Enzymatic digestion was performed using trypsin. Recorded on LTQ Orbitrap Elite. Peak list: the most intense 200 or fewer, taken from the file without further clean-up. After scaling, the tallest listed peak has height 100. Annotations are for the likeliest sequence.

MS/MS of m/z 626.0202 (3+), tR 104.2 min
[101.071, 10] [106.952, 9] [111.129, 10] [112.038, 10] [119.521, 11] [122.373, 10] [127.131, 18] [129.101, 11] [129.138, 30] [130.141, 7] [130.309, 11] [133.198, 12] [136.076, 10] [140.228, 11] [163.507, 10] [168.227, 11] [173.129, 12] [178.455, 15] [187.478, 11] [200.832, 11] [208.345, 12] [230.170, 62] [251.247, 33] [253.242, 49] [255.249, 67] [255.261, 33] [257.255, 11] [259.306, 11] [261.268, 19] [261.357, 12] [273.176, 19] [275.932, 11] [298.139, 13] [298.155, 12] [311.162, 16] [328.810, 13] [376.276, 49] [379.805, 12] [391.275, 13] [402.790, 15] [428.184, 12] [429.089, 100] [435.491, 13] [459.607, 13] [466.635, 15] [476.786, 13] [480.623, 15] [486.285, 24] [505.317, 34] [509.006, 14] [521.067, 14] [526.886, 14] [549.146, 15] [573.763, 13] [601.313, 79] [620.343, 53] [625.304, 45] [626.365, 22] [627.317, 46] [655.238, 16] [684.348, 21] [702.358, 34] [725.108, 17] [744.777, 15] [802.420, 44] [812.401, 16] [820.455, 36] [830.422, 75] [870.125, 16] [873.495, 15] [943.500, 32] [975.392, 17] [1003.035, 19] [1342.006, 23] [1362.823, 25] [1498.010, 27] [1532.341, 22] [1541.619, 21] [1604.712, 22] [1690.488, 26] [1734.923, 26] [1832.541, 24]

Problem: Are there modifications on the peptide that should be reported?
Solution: Reportable modification: yes; a TMT 6/10/11-plex tag on the N-terminus and a TMT 6/10/11-plex tag on K13.

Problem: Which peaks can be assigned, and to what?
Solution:
  376.28 y1
  505.32 y2
  620.34 y3
  820.46 y5
  486.29 b3
  601.31 b4
  702.36 b5
  830.42 b6
  943.50 b7
  684.35 b5-18
  812.40 b6-18
  802.42 a6
  101.07 Q immonium
  230.17 whole tag
  127.13 reporter
  129.14 reporter
  130.14 reporter

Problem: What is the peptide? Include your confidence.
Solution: (tmt)-AGQDTQLITVDEK(tmt)
How sure: near certain

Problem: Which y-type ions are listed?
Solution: y1, y2, y3 and y5.

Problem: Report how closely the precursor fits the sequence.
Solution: The expected m/z is 626.0191, making the error +1.7 ppm.

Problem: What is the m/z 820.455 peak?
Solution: m/z 820.455 is due to y5, that is, the last 5 residues (TVDEK), charge 1+.